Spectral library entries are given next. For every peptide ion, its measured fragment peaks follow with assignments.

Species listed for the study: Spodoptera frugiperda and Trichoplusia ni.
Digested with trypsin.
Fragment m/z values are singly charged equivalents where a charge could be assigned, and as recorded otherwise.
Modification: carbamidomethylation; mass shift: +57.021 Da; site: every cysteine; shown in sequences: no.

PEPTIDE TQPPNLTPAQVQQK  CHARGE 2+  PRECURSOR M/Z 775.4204
129.10	14 = y1-H2O
147.11	14 = y1
176.23	10
178.21	31
195.08	13
201.12	11
230.11	76 = b2
257.16	14 = y2-H2O
258.15	21 = y2-NH3
275.17	45 = y2
309.16	17 = b3-H2O
325.18	13 = internal-PNL
369.29	10
385.22	16 = y3-H2O
386.20	32 = y3-NH3
394.24	19
403.23	20 = y3
422.24	37 = internal-PPNL
502.30	16 = y4
505.28	14
523.29	111 = internal-PPNLT
603.83	15 = y11-NH3++
798.45	226 = y7
819.44	44
820.43	13
841.34	11
866.50	13
899.48	88 = y8
918.50	48
1046.57	37
1047.55	13
1126.62	23 = y10
1223.68	74 = y11
1223.69	65
1224.66	41
1303.70	63 = y12-NH3
1320.72	99
1320.73	999 = y12
1321.29	11
1321.70	66
Confidence: near certain